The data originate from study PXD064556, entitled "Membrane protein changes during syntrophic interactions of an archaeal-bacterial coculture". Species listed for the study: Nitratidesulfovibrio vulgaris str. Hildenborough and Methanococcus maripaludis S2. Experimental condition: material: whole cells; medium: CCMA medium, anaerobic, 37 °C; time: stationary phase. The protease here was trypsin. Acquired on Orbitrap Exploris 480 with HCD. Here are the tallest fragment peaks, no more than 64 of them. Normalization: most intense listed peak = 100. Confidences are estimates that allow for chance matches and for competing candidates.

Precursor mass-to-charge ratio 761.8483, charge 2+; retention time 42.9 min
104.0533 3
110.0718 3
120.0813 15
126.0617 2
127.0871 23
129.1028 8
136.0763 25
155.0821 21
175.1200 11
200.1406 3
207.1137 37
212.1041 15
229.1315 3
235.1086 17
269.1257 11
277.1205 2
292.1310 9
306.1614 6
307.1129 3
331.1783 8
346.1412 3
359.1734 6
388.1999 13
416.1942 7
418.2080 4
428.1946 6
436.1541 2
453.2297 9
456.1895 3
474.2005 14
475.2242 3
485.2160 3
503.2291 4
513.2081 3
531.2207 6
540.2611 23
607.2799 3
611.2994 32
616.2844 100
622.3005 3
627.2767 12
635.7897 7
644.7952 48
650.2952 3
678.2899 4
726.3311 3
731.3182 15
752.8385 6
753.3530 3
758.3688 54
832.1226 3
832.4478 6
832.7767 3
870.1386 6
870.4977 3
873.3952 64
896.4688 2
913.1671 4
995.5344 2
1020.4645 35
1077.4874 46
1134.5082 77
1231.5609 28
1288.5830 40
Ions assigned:
| m/z | ion |
|---|---|
| 616.2844 | y11²⁺ |
| 1134.5082 | y10 |
| 873.3952 | y7 |
| 758.3688 | y6 |
| 644.7952 | y12²⁺ |
| 1077.4874 | y9 |
| 1288.5830 | y12 |
| 207.1137 | a2 |
| 1020.4645 | y8 |
| 611.2994 | y5 |
| 1231.5609 | y11 |
| 136.0763 | immonium Y |
| 540.2611 | y4 |
| 127.0871 | internal GP-CO |
| 155.0821 | internal GP |
| 235.1086 | b2 |
| 120.0813 | immonium F |
| 212.1041 | internal GPG |
| 474.2005 | internal PGGFD |
| 269.1257 | internal GPGG |
| 175.1200 | y1 |
| 292.1310 | b3 |
| 453.2297 | y3 |
| 635.7897 | y12-H2O²⁺ |
| 752.8385 | precursor-H2O²⁺ |
| 428.1946 | b5-H2O |
| 306.1614 | y2 |
| 359.1734 | internal PGGF |
| 503.2291 | b6 |
| 607.2799 | y11-H2O²⁺ |
| 650.2952 | b7 |
| 726.3311 | y13²⁺ |
| 485.2160 | b6-H2O |
| 104.0533 | immonium M |
| 622.3005 | a7 |
Assignment: AYGPGGFDFASFMR
Match probability: 99%
Mass error: +7.2 ppm; Explained intensity: 85%; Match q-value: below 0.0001; Taxon: Nitratidesulfovibrio vulgaris; Neutral mass: 1521.682 Da; Order not shown by the fragments: none